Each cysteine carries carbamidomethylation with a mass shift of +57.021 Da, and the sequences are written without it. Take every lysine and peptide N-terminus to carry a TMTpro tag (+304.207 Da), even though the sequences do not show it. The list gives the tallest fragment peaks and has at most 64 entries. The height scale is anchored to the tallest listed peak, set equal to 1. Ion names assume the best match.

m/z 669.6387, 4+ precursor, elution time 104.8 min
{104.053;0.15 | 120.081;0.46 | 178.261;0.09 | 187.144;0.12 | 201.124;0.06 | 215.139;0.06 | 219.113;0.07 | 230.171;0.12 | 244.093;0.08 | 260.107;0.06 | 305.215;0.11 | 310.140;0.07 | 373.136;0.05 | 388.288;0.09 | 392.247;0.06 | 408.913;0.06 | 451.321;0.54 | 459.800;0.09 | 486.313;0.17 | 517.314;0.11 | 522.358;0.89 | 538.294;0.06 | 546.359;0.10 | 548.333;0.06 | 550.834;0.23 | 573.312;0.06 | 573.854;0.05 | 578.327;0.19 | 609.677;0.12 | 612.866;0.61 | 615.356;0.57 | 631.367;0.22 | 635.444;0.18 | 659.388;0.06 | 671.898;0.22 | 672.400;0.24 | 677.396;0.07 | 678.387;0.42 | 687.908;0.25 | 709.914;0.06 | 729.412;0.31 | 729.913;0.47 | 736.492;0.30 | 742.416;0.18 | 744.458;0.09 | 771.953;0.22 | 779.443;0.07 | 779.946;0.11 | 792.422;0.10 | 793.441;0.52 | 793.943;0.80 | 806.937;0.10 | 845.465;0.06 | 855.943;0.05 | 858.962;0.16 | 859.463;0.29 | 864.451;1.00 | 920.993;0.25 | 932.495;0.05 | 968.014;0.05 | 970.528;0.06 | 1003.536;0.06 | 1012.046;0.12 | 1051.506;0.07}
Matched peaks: y_1 +K = 451.321 | y_2 +A = 522.358 | y_3 +L = 635.444 | y_4 +T = 736.492 | b_1 +S = 392.247 | b_2 +W = 578.327 | b_3 +V = 677.396 | b_4 +D = 792.422 | b_5++ +K = 612.866 | b_6++ +M = 678.387 | b_7++ +Q = 742.416 | b_8++ +E = 806.937 | b_9++ +D = 864.451 | b_10++ +L = 920.993 | b_11++ +V = 970.528 | b_3-H2O = 659.388 | b_9-NH3++ = 855.943 | b_12-H2O++ = 1012.046 | internal TL-CO = 187.144 | internal VT = 201.124 | internal TL = 215.139 | internal MQ = 260.107 | internal QED = 373.136 | internal DK = 548.333 | imm. M = 104.053 | tag ion = 305.215
Ranked matches:
1. SWVDKMQEDLVTLAK - 99%
Mods: only the fixed ones | Molecular formula: C102[13C]21H202N22[15N]6O34S | Precursor mass error: +2.7 ppm | Share of listed intensity explained: 46% | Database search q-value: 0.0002 | Measured neutral mass: 2674.526 Da

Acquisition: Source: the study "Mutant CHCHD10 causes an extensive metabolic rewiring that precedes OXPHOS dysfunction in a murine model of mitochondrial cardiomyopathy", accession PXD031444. The specimen is from Mus musculus. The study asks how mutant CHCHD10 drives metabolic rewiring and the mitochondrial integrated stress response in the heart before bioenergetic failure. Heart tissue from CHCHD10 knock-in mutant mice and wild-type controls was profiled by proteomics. The sample: material: heart. Cleaved with trypsin. Which instrument and fragmentation? Orbitrap Fusion Lumos and HCD.